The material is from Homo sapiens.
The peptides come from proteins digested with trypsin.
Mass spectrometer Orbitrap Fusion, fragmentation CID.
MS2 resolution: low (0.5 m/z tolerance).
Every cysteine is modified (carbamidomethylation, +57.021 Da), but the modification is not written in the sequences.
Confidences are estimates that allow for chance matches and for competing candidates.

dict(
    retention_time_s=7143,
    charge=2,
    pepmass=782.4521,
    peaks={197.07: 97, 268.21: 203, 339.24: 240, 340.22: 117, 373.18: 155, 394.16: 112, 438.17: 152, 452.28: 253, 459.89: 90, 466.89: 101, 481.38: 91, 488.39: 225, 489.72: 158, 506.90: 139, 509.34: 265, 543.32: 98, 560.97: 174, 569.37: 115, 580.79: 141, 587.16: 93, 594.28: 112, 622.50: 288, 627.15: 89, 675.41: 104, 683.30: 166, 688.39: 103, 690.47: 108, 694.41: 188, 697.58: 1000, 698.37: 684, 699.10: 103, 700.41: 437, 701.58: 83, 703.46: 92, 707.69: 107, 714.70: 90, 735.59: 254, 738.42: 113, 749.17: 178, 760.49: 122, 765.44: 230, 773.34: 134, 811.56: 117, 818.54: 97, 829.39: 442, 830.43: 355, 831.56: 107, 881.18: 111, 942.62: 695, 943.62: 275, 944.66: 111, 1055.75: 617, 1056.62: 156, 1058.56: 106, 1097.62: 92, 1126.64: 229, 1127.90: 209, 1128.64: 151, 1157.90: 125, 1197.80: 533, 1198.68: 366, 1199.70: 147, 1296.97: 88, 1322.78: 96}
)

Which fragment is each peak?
{"697.58": "y13²⁺", "942.62": "y8", "1055.75": "y9", "1197.80": "y11", "829.39": "y7", "700.41": "y6", "1198.68": "y11 M+1", "622.50": "b7", "509.34": "b6", "735.59": "b8", "339.24": "a4", "1126.64": "y10", "488.39": "y4", "268.21": "b3", "1056.62": "y9 M+1", "1058.56": "b11-H2O", "481.38": "a6", "701.58": "y6 M+1"}

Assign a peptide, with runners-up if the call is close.
GIPVAALLEPDEVLK - 0.99

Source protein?
Gem-associated protein 4 (GEMIN4, P57678), residues 639 to 653.

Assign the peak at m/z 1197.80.
The signal at m/z 1197.80 is annotated y11: the last 11 residues (AALLEPDEVLK), charge 1+.

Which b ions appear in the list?
b3, b6, b7 and b8.

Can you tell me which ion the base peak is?
The ion y13²⁺ gives the peak at m/z 697.58; it corresponds to the last 13 residues (PVAALLEPDEVLK), charge 2+.